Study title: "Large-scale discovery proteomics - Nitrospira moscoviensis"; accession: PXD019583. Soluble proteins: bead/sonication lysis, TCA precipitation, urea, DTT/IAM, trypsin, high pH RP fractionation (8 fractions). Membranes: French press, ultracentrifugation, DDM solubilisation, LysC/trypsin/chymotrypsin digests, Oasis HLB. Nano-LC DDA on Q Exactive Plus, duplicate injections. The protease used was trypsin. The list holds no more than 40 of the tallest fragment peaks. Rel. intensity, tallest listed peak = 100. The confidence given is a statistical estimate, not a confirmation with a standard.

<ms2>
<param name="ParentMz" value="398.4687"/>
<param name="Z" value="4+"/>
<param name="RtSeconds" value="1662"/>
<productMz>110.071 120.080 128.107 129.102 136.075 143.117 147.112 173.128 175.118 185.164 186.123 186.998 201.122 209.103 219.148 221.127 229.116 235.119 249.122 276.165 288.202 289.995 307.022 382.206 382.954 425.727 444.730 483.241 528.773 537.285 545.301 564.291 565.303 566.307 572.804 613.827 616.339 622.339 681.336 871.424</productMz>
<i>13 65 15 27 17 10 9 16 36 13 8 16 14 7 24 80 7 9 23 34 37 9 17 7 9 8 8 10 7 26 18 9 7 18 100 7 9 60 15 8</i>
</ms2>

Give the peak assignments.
{"175.118": "y1 +R", "288.202": "y2 +L", "444.730": "y7++", "537.285": "y9++ +GK", "572.804": "y10++ +A", "382.206": "y10+++", "622.339": "y11++ +V", "201.122": "b2 +VT", "871.424": "y7-NH3", "528.773": "y9-NH3++", "564.291": "y10-NH3++", "613.827": "y11-NH3++", "173.128": "a2", "186.123": "int(GK)", "221.127": "int(TF-CO)", "249.122": "int(TF)", "120.080": "immonium F"}

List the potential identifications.
VTFVAGKGEREELR
Confidence: 0.99